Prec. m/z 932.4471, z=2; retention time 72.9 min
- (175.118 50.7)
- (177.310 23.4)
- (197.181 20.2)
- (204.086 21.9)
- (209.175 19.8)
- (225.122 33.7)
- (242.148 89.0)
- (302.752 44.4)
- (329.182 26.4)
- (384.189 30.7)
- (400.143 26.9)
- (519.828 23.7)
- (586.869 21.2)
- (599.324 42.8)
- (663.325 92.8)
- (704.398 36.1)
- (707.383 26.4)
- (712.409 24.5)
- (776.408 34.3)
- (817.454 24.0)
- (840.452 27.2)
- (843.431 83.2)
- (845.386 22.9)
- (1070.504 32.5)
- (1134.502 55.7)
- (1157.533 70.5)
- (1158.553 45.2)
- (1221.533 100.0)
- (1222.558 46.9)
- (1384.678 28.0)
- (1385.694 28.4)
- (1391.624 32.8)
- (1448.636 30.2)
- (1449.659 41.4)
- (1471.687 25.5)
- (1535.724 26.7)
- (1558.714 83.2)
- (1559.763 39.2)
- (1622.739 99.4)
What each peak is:
y(1) +R: 175.118
y(5): 663.325
y(6) +I: 776.408
y(9) +DDQ: 1134.502
y(10) +S: 1221.533
y(14): 1535.724
y(15) +S: 1622.739
b(2) +IQ: 242.148
b(3) +S: 329.182
b(9): 845.386
y(5)-CH4SO: 599.324
y(6)-CH4SO: 712.409
y(13)-CH4SO: 1384.678
b(2)-NH3: 225.122
Assignment: IQSSGGLSDDQINQM[+15.9949]VR - 99%
PTMs: oxidation on M15 | Formula: C74H126N24O30S | Monoisotopic mass: 1862.8792 Da | Cleavages seen: 8 of 16 | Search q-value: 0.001 | Organism: Chlamydomonas reinhardtii | Observed mass: 1862.880 Da | Stretches of unproven order: I1-Q2, S4-L7, D10-Q11, N13-V16

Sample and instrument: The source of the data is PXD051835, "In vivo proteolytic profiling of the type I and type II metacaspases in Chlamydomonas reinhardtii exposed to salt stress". Material from Chlamydomonas reinhardtii was analysed. Experimental condition: material: cells; extract: N-terminal peptides enriched by strong cation exchange; mix: wild type (light label) and metacaspase mutant (heavy label). Proteolysis: trypsin. Measured on Q Exactive HF (HCD).